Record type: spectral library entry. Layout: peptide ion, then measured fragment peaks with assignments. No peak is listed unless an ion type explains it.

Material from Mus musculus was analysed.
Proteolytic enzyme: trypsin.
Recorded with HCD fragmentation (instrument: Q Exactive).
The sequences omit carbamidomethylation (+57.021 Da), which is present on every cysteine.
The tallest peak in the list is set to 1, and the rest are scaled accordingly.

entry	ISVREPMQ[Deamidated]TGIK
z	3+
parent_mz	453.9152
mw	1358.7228
m/z | Intensität | Zuordnung
623.83 | 1.00 | y11++
580.31 | 0.29 | y10++
147.11 | 0.22 | y1
130.09 | 0.14 | y1-NH3
129.10 | 0.13 | y1-H2O
173.13 | 0.12 | a2
418.27 | 0.09 | y4
614.82 | 0.08 | y11-H2O++
201.12 | 0.08 | b2
317.22 | 0.05 | y3
1100.55 | 0.05 | b10
530.78 | 0.05 | y9++
1072.55 | 0.04 | a10
547.31 | 0.04 | y5
775.40 | 0.04 | y7
260.20 | 0.04 | y2
END
Probability: 98%

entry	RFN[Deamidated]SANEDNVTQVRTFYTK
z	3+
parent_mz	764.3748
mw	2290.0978
m/z | Intensität | Zuordnung
758.70 | 1.00 | precursor-NH3+++
1022.48 | 0.96 | b17++
935.39 | 0.86 | b8
1049.43 | 0.78 | b9
1143.62 | 0.77 | y9
758.37 | 0.63 | precursor-H2O+++
248.16 | 0.62 | y2
678.87 | 0.57 | y11++
1073.01 | 0.56 | b18++
940.95 | 0.52 | b16++
419.20 | 0.47 | b3
691.32 | 0.28 | b6
572.31 | 0.28 | y9++
1042.58 | 0.26 | y8
867.42 | 0.25 | b15++
937.46 | 0.25 | y16++ 13C
1059.01 | 0.25 | y18-H2O++
574.75 | 0.25 | b10++
1064.00 | 0.25 | b18-H2O++
411.23 | 0.24 | y3
820.36 | 0.23 | b7
577.27 | 0.21 | b5
914.51 | 0.20 | y7
936.96 | 0.18 | y16++
230.15 | 0.17 | y2-H2O
1148.50 | 0.16 | b10
1126.60 | 0.16 | y9-NH3
516.71 | 0.15 | b9-NH3++
410.68 | 0.15 | b7++
815.44 | 0.14 | y6
625.27 | 0.14 | b11++
1120.50 | 0.13 | a10
END
Probability: 98%

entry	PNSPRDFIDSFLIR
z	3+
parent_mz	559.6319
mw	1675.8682
m/z | Intensität | Zuordnung
790.42 | 1.00 | y13++
733.39 | 0.73 | y12++
750.42 | 0.44 | y6
635.39 | 0.43 | y5
120.08 | 0.34 | imm. F
689.88 | 0.26 | y11++
212.10 | 0.26 | b2
175.12 | 0.15 | y1
814.39 | 0.15 | b7
401.29 | 0.14 | y3
521.75 | 0.08 | b9++
548.36 | 0.08 | y4
184.11 | 0.08 | a2
334.16 | 0.08 | b6++
288.20 | 0.06 | y2
407.70 | 0.05 | b7++
325.65 | 0.05 | b6-NH3++
399.18 | 0.05 | b7-NH3++
END
Probability: 99%